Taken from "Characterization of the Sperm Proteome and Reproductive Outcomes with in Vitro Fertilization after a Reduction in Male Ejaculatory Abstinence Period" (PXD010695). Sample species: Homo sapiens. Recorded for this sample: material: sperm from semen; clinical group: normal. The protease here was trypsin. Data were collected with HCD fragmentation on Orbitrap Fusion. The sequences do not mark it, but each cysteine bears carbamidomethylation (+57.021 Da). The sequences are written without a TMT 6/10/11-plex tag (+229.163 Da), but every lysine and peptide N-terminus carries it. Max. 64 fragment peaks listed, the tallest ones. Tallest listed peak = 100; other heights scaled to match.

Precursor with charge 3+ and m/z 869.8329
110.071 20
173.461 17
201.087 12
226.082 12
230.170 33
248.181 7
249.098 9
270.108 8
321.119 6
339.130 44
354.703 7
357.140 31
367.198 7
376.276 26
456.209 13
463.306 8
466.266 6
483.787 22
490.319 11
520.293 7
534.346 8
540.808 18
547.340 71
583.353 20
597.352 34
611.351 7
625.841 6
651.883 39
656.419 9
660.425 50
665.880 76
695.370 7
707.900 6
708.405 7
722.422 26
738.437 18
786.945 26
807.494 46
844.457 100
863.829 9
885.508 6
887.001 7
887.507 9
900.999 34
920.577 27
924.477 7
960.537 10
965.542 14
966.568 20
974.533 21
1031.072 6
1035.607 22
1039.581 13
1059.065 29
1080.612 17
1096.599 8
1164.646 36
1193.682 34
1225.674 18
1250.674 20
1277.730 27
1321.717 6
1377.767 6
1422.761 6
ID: TKYDNLHLEDLFIGNK, 0.98
Modified residues: only the fixed ones
Molecular formula: C111[13C]12H194N25[15N]3O33
Calculated mass: 2606.4677 Da
Precursor mass error: +3.5 ppm
Matched intensity: 61%
Cleavages seen: 12 of 15
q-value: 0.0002
Protein match: Nucleoside diphosphate kinase homolog 7 (NME7, Q9Y5B8)
Observed mass: 2606.477 Da
Order not fixed by the main ion series: T1-D4
Interpreted peaks:
110.071 20 immonium H
173.461 17 none
201.087 12 none
226.082 12 none
230.170 33 intact tag
248.181 7 none
249.098 9 none
270.108 8 none
321.119 6 none
339.130 44 none
354.703 7 none
357.140 31 none
367.198 7 none
376.276 26 y1
456.209 13 none
463.306 8 none
466.266 6 none
483.787 22 b4^2
490.319 11 y2
520.293 7 none
534.346 8 none
540.808 18 b5^2
547.340 71 y3
583.353 20 none
597.352 34 b6^2
611.351 7 none
625.841 6 none
651.883 39 none
656.419 9 none
660.425 50 y4
665.880 76 b7^2
695.370 7 none
707.900 6 y10^2
708.405 7 y10^2+i
722.422 26 b8^2
738.437 18 none
786.945 26 b9^2
807.494 46 y5
844.457 100 b10^2
863.829 9 prec-H2O^3
885.508 6 none
887.001 7 none
887.507 9 none
900.999 34 b11^2
920.577 27 y6
924.477 7 none
960.537 10 none
965.542 14 none
966.568 20 b4
974.533 21 b12^2
1031.072 6 b13^2
1035.607 22 y7
1039.581 13 none
1059.065 29 none
1080.612 17 b5
1096.599 8 none
1164.646 36 y8
1193.682 34 none
1225.674 18 none
1250.674 20 none
1277.730 27 y9
1321.717 6 none
1377.767 6 none
1422.761 6 none